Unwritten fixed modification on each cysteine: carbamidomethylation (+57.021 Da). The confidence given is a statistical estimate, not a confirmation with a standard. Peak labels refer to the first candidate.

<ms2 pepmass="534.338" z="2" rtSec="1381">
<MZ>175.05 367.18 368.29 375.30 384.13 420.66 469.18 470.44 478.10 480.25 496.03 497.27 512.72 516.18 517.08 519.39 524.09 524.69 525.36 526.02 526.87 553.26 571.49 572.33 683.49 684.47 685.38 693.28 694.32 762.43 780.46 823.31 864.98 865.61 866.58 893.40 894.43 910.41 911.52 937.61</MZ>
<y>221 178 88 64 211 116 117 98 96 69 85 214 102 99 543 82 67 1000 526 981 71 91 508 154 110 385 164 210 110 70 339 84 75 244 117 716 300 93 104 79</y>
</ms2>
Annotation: {"y1": 175.05, "y3": 375.30, "y5": 571.49, "y6": 684.47, "y7(2+)": 420.66, "y8(2+)": 478.10, "b3": 384.13, "b4": 497.27, "b6": 693.28, "b7": 780.46, "b8": 893.40, "y5-18": 553.26, "y8-17": 937.61, "b3-17": 367.18, "b4-17": 480.25, "b7-18": 762.43, "p-18(2+)": 525.36, "y5 M+1": 572.33, "y6 M+1": 685.38, "b6 M+1": 694.32, "b8 M+1": 894.43}
Best candidate: LNRLPVSIR (confidence 99%)
PTMs: none
Chemical formula: C47H86N16O12
Monoisotopic mass: 1066.6611 Da
Intensity explained: 54%
Species: Akkermansia muciniphila
Residues the ladder does not order: P5-V6

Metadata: The sample comes from Akkermansia muciniphila ATCC BAA-835. Peptides were produced with trypsin as the protease. The fragmentation method was CID, and the measurements were made on LTQ Orbitrap. Fragment tolerance: 0.5 m/z.